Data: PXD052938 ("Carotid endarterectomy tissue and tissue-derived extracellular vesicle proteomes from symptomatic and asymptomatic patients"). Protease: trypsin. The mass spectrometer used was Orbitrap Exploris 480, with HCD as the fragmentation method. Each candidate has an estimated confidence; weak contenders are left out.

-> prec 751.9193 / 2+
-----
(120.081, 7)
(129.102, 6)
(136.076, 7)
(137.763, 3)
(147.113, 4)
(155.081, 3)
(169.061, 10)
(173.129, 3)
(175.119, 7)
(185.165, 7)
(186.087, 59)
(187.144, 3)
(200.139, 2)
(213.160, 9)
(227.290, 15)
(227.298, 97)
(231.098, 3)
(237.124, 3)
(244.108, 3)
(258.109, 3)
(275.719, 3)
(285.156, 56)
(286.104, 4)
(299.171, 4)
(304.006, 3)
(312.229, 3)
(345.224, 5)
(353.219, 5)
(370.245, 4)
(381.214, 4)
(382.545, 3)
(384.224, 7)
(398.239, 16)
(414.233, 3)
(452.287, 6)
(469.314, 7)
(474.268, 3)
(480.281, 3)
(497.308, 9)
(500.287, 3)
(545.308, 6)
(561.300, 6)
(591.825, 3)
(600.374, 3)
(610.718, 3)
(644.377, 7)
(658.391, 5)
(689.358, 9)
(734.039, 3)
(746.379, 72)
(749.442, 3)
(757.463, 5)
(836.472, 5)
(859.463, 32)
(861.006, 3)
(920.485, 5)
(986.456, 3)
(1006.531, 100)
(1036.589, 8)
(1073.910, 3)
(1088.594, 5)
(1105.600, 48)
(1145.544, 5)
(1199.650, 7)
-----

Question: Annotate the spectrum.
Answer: [(120.081, "immonium F"), (169.061, "b2-NH3"), (175.119, "y1"), (185.165, "int VL-CO"), (186.087, "b2"), (213.160, "int VL"), (285.156, "b3"), (299.171, "int LGQ"), (312.229, "int VLV"), (345.224, "y3"), (370.245, "a4"), (381.214, "b4-NH3"), (398.239, "b4"), (469.314, "a5"), (474.268, "y4"), (480.281, "b5-NH3"), (497.308, "b5"), (561.300, "y5"), (644.377, "b6"), (689.358, "y6"), (746.379, "y7"), (757.463, "b7"), (859.463, "y8"), (1006.531, "y9"), (1105.600, "y10")]

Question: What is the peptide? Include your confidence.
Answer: GQVLVFLGQSEGLR (almost certain)

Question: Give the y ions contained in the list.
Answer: y1, y3, y4, y5, y6, y7, y8, y9 and y10.

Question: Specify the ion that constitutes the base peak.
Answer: The signal at m/z 1006.531 corresponds to y9, namely the last 9 residues (FLGQSEGLR), charge 1+.

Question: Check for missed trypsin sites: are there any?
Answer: It has none.

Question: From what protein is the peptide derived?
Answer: Integrin alpha-IIb (ITGA2B, P08514), residues 418 to 431.